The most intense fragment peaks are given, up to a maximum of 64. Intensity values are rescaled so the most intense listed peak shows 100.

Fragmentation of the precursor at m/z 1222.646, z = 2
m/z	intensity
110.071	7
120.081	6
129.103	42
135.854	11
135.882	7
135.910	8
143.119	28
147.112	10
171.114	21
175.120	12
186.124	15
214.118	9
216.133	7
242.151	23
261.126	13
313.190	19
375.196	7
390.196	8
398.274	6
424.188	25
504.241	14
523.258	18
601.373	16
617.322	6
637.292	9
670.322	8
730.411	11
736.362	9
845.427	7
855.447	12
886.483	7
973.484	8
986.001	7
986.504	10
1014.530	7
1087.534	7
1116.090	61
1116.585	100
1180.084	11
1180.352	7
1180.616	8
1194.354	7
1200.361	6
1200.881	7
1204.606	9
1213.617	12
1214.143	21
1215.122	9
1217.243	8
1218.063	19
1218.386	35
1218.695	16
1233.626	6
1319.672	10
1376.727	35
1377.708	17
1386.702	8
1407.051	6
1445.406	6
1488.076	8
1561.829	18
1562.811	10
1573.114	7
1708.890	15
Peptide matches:
1. NVPYYVFGKGSFAQLGDLLAER [0.99]
Elemental formula: C114H170N28O32; Cleavages seen: 11 of 21; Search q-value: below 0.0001
Annotated peaks:
ion	m/z
y1	175.12
y3	375.20
y5	601.37
y8	886.48
y12	1319.67
y13	1376.73
y15	1561.83
y16	1708.89
y18^2	986.00
y20^2	1116.09
b2	214.12
b5	637.29
b6	736.36
a2	186.12
parent-H2O^2	1213.62
parent-NH3^2	1214.14
internal PYY	424.19
internal PYYVF	670.32
F immonium	120.08
y18^2 M+1	986.50
y20^2 M+1	1116.59

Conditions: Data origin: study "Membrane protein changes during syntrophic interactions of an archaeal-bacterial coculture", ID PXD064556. Species in the dataset: Nitratidesulfovibrio vulgaris str. Hildenborough and Methanococcus maripaludis S2. The sample: material: whole cells; medium: CCMA medium, anaerobic, 37 °C; time: stationary phase. The digesting enzyme was trypsin. The instrument in this experiment was Orbitrap Exploris 480; ions were fragmented by HCD.